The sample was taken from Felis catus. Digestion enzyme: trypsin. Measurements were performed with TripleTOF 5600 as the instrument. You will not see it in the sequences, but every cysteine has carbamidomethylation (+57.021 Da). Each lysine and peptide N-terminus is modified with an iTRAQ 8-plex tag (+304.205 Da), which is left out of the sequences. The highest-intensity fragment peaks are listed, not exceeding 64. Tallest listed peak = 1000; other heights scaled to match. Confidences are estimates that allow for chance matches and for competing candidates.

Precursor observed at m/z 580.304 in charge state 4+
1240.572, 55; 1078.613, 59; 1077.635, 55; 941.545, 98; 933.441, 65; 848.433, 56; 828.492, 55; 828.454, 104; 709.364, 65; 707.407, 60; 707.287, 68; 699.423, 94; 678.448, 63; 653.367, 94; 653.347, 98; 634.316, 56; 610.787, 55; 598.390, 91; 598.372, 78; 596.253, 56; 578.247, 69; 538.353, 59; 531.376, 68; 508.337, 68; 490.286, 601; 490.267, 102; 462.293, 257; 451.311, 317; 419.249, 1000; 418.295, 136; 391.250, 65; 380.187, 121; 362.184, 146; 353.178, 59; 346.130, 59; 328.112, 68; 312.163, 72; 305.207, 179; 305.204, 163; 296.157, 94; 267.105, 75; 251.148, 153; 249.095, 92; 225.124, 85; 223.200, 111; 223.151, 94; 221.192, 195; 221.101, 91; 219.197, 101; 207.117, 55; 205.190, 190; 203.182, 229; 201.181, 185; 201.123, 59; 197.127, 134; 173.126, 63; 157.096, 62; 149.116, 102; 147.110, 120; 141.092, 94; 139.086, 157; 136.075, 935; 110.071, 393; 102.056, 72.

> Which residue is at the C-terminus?
K = lysine.

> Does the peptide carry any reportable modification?
None to report.

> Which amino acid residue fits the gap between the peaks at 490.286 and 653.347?
The observed gap, 163.061, agrees with the residue mass of tyrosine (Y), 163.063.

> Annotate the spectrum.
mz,ion
110.071,immonium H
136.075,immonium Y
223.151,HL-CO internal
249.095,EH-H2O internal
251.148,HL internal
267.105,EH internal
305.207,tag ion
380.187,LEH internal
391.250,a1
419.249,b1
451.311,y1
462.293,a2
490.286,b2
598.372,y2
653.347,b3
699.423,y3
941.545,y5
1078.613,y6
1240.572,b8

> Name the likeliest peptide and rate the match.
- NAYEESLEHLETFK - almost certain

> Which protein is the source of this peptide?
Myosin-7 (MYH7, A0ABI7YM36), residues 1486 to 1499; the same sequence is also encoded elsewhere (other genes: 1).